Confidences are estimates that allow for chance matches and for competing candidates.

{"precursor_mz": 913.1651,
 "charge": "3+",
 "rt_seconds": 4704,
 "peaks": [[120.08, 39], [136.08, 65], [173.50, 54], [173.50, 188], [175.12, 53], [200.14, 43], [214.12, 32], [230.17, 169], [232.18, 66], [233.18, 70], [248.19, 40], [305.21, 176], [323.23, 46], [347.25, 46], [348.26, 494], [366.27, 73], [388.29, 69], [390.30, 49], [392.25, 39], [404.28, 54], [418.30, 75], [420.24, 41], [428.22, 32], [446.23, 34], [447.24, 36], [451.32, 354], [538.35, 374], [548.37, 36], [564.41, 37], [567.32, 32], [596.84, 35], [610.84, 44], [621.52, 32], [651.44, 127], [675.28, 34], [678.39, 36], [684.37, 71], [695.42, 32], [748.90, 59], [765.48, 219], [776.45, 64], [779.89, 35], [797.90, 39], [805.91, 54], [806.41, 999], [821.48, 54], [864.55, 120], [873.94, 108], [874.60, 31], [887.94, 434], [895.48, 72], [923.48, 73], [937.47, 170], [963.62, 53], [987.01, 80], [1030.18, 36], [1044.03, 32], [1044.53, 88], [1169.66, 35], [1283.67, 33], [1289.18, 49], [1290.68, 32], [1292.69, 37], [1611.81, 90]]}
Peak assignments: 806.41 is b12++; 887.94 is b13++; 538.35 is y2; 451.32 is y1; 765.48 is y4; 305.21 is cleaved tag; 937.47 is b14++; 651.44 is y3; 864.55 is y5; 1611.81 is b12; 987.01 is b15++; 684.37 is b10++; 136.08 is Y immonium; 748.90 is b11++; 963.62 is y6; 610.84 is b9++; 797.90 is b12-NH3++; 120.08 is F immonium; 392.25 is b1; 678.39 is b3-NH3; 214.12 is int VN; 1044.03 is b16++; 695.42 is b3; 567.32 is b8++
Candidate: [TMTpro]-SFRPAAQASFEDYVVNISK[TMTpro] (99%)
Modified residues: a TMTpro tag on the N-terminus and a TMTpro tag on K19; Bond coverage: 13 of 18; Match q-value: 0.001; Protein: RING-type E3 ubiquitin transferase (Trim36, F1LY63); Taxon: Rattus norvegicus; Precursor neutral mass: 2736.473 Da

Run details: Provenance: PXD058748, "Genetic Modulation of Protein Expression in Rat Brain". The sample under study is from Rattus norvegicus. The sample: material: whole brain. Proteolytic enzyme: trypsin. Data were collected with HCD fragmentation on Orbitrap Fusion.